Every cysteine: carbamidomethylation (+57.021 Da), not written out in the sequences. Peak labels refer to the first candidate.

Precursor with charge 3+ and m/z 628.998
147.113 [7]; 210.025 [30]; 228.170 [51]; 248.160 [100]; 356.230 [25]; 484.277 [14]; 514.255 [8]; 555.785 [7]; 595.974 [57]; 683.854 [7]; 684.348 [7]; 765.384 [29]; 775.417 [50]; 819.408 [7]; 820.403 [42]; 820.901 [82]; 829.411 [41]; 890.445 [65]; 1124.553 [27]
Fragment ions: y1 at 147.113, b2 at 228.170, y2 at 248.160, b3 at 356.230, y9++ at 514.255, b9++ at 555.785, y15+++ at 595.974, y12++ at 683.854, y13++ at 765.384, y7 at 775.417, y14-H2O++ at 820.403, y14-NH3++ at 820.901, y14++ at 829.411, y8 at 890.445, y10 at 1124.553
Rank 1: VKQYKNPHN(deam)GEVIETK
Conf.: 99%
Modifications: deamidation on N9
Elemental formula: C83H133N23O27
Matched intensity: 91%
Stretches of unproven order: K5-N6, G10-E14

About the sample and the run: Sampled organism(s): Pseudomonas putida KT2440. Recorded for this sample: strain: PaW85 (KT2440 isogenic); material: whole cells; genotype: wild type; medium: M9 glucose + casamino acids; time: mid-log phase. The proteins had been digested by trypsin. The mass spectrometer used for acquisition was LTQ Orbitrap XL.